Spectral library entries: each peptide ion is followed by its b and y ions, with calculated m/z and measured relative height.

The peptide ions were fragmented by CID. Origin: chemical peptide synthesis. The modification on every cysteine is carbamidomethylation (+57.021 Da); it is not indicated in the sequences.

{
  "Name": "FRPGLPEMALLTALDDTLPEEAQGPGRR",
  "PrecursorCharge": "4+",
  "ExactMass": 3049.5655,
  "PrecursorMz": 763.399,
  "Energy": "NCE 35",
  "peak_mz": [827.413,913.456,862.932,699.384,613.342,663.866,969.998,556.800,713.358,500.258,655.844,548.778,813.440,999.508,1026.545,605.320,647.001,755.926,464.739,571.335,1112.592,770.871,797.430,921.477,978.019,609.306,741.411,752.055,865.115,870.454,870.953,916.473,928.471,959.492,1062.058,304.177,542.316,668.388],
  "rel_int": [100,79,60,42,39,35,30,28,16,14,14,8,8,6,6,5,5,5,4,4,4,3,3,3,3,2,2,2,2,2,2,2,2,2,2,1,1,1],
  "annotation": ["y15²⁺","y17²⁺","y16²⁺","b13²⁺","b11²⁺","b12²⁺","y18²⁺","b10²⁺","y13²⁺","b9²⁺","y12²⁺","y10²⁺","b15²⁺","b9","b19²⁺","y11²⁺","y18³⁺","b14²⁺","b8²⁺","b5","b10","y14²⁺","b7","b17²⁺","b18²⁺","y17³⁺","y7","y21³⁺","y24³⁺","y8","b16²⁺","y26³⁺","b8","b27³⁺","y20²⁺","b2","y5","b6"]
}

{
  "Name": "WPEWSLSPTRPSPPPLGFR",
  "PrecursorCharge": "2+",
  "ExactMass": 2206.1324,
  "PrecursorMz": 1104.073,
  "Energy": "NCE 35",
  "peak_mz": [897.986,967.536,962.507,783.451,1240.611,1424.696,1011.034,1321.738,413.182,804.946,661.372,686.293,704.888,761.378,1828.938,669.336,1408.770,589.346,799.377,809.904,858.431,870.483,886.409,914.973,1017.018,1123.637,1337.664,1521.749,1885.960,599.261,943.483,1084.510,1618.801],
  "rel_int": [100,48,37,26,19,13,8,7,5,5,4,4,4,4,4,3,3,2,2,2,2,2,2,2,2,2,2,2,2,1,1,1,1],
  "annotation": ["y16²⁺","y9","y17²⁺","y7","b10","b12","y18²⁺","y12","b3","y15²⁺","y12²⁺","b5","y13²⁺","b13²⁺","b16","b11²⁺","y13","y5","b6","b14²⁺","b15²⁺","y8","b7","b16²⁺","b18²⁺","y10","b11","b13","b17","b4","b17²⁺","b9","b14"]
}

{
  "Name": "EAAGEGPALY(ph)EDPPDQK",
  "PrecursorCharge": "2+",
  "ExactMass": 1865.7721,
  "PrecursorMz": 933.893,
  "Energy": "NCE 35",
  "peak_mz": [584.304,1283.483,1409.599,1071.403,869.372,833.853,1352.577,1184.487,769.824,796.384,798.335,828.373,1592.615,487.251,705.303,683.299,699.331,1039.413,1168.456,676.792,390.198,458.188,515.210,275.171,1720.674],
  "rel_int": [100,71,20,18,17,13,11,10,9,9,9,8,6,5,5,4,4,4,4,3,2,2,2,1,1],
  "annotation": ["y5","b12","y12","y8","y16²⁺","y15²⁺","y11","y9","y13²⁺","b9","y14²⁺","y7","b15","y4","y12²⁺","b8","y6","b10","b11","y11²⁺","y3","b5","b6","y2","b16"]
}

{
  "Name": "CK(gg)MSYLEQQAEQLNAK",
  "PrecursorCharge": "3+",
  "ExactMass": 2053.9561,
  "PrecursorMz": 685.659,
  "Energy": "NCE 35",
  "peak_mz": [773.415,702.378,641.781,862.393,897.396,919.414,677.300,573.336,805.851,901.474,577.752,741.821,1026.438,332.193,445.277,954.933,621.248,515.270,784.312,636.333,513.723,534.216,1029.532,579.791,449.202,451.241,717.865,403.176,1154.497,218.150,351.693,826.901,761.381,311.128,947.970,1158.575,223.142,287.171,387.211,392.659,1282.555,1353.593],
  "rel_int": [100,84,79,79,63,56,54,44,44,43,42,42,40,37,35,35,27,25,25,21,20,19,18,17,15,13,12,10,9,7,7,7,6,5,4,4,2,2,2,2,2,2],
  "annotation": ["y7","y6","b9²⁺","b13²⁺","b6","b14²⁺","b10²⁺","y5","b12²⁺","y8","b8²⁺","b11²⁺","b7","y3","y4","b15²⁺","b4","y9²⁺","b5","y11²⁺","b7²⁺","b3","y9","y10²⁺","b6²⁺","y8²⁺","y12²⁺","b2","b8","y2","y6²⁺","y14²⁺","y13²⁺","b4²⁺","y15²⁺","y10","y4²⁺","y5²⁺","y7²⁺","b5²⁺","b9","b10"]
}

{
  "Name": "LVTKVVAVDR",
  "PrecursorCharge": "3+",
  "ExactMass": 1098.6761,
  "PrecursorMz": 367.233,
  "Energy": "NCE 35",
  "peak_mz": [444.269,493.803,213.160,460.251,389.214,230.629,290.146,320.723,658.388,175.119,195.111,356.242,559.320,280.164,541.371,640.439],
  "rel_int": [100,12,9,9,7,4,4,4,3,2,2,2,2,1,1,1],
  "annotation": ["y8²⁺","y9²⁺","b2","y4","y3","y4²⁺","y2","b6²⁺","y6","y1","y3²⁺","b7²⁺","y5","y5²⁺","b5","b6"]
}

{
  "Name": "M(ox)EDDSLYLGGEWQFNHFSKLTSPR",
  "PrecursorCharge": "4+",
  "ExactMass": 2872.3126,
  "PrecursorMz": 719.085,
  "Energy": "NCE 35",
  "peak_mz": [945.966,866.419,630.980,668.674,824.423,701.430,917.455,1002.508,707.255,667.354,870.319,828.077,760.724,789.734,611.973,1084.040,549.951,909.433,731.383,573.336,839.046,900.408,460.251,507.139,593.820,594.171,723.029,788.462,888.944,868.057,983.403,277.085,392.112,468.269,536.799,592.965,805.363,935.531,969.902,359.204,396.216,1040.424,1097.446,1226.488,272.172,358.201,394.735,445.239,767.669,1043.436,1086.952],
  "rel_int": [100,49,47,37,35,30,27,27,21,18,18,17,16,14,11,10,9,9,7,6,6,6,5,5,5,5,5,5,5,4,4,3,3,3,3,3,3,3,3,2,2,2,2,2,1,1,1,1,1,1,1],
  "annotation": ["y16²⁺","y22³⁺","y16³⁺","y17³⁺","y13²⁺","y6","y15²⁺","y17²⁺","b6","y11²⁺","b7","y21³⁺","y19³⁺","y20³⁺","y15³⁺","y18²⁺","y13³⁺","y23³⁺","y12²⁺","y5","b21³⁺","b23³⁺","y4","b4","y10²⁺","b5","y18³⁺","y7","y14²⁺","b22³⁺","b8","b2","b3","y8²⁺","y9²⁺","y14³⁺","b20³⁺","y8","b16²⁺","y3","y10³⁺","b9","b10","b11","y2","y9³⁺","y7²⁺","y11³⁺","b19³⁺","b17²⁺","b18²⁺"]
}

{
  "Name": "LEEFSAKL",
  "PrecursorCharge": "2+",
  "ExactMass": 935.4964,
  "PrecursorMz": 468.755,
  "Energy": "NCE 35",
  "peak_mz": [694.377,243.134,565.334,677.314,403.208,805.409,418.266,372.177,412.213,823.420,260.197,331.234,519.245,606.277],
  "rel_int": [100,52,23,18,17,17,13,11,11,11,8,5,5,2],
  "annotation": ["y6","b2","y5","b6","b7²⁺","b7","y4","b3","y7²⁺","y7","y2","y3","b4","b5"]
}

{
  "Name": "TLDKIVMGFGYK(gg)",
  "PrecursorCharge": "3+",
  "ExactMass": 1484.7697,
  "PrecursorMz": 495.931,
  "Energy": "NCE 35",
  "peak_mz": [636.326,481.241,458.261,261.156,685.330,424.219,408.689,692.868,670.413,215.139,628.309,401.231,613.318,858.475,314.658,343.169,429.741,578.813,801.454,816.371,571.345,531.786,286.176,335.710,229.634,241.124,330.166,503.276,514.765,1005.544,1062.565,212.613],
  "rel_int": [100,50,29,23,21,19,18,18,17,13,13,11,10,9,8,8,8,7,7,7,6,5,3,3,2,2,2,2,2,2,2,1],
  "annotation": ["y10²⁺","y3","b4","y1","y5","y2","y6²⁺","y11²⁺","b6","b2","y4","b7²⁺","b11²⁺","b8","y4²⁺","y5²⁺","b8²⁺","y9²⁺","b7","y6","b5","b10²⁺","b5²⁺","b6²⁺","b4²⁺","y3²⁺","b3","b9²⁺","y8²⁺","b9","b10","y2²⁺"]
}

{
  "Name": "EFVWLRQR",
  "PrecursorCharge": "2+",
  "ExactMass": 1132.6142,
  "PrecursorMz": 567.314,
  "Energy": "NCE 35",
  "peak_mz": [502.793,959.510,277.118,429.259,379.725,303.178,831.451,286.685,758.442,175.119,376.187,459.279],
  "rel_int": [100,13,12,12,10,8,8,6,6,4,4,4],
  "annotation": ["y7²⁺","b7","b2","y6²⁺","y5²⁺","y2","b6","y4²⁺","y5","y1","b3","y3"]
}